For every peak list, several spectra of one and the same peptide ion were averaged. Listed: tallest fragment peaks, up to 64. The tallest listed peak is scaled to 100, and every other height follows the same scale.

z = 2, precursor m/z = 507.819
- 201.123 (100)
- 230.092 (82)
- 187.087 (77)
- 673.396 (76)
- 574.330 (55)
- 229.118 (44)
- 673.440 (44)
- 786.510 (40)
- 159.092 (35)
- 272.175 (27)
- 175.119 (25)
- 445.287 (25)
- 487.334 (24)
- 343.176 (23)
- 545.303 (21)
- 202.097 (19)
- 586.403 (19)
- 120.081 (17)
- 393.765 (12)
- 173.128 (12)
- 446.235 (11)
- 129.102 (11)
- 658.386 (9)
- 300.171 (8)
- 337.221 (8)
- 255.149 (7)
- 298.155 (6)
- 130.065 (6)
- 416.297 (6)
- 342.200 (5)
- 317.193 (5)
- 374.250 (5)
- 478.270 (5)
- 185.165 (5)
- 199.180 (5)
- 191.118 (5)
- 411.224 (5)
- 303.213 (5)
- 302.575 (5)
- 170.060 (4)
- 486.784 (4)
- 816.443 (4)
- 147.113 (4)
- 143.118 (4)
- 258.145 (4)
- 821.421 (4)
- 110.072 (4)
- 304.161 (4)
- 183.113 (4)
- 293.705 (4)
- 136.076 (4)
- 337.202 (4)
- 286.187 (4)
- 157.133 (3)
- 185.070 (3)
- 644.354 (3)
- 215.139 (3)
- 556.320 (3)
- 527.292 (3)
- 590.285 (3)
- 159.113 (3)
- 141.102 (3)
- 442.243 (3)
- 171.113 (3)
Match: DIISVALKR (prob. 99%)
PTMs: none; Chemical formula: C45H83N13O13; Monoisotopic mass: 1013.6233 Da; Cleavages seen: 7 of 8; Order not fixed by the main ion series: D1-I2
Annotated peaks: 201.123 a2; 229.118 b2; 673.440 y6; 175.119 y1; 487.334 y4; 586.403 y5; 393.765 y7++; 337.221 y6++; 416.297 y3; 342.200 b3; 411.224 b4-H2O; 303.213 y2; 258.145 SVA internal; 293.705 y5++; 286.187 y2-NH3

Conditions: The sample under study is from Escherichia coli. Precursor fragmentation: HCD.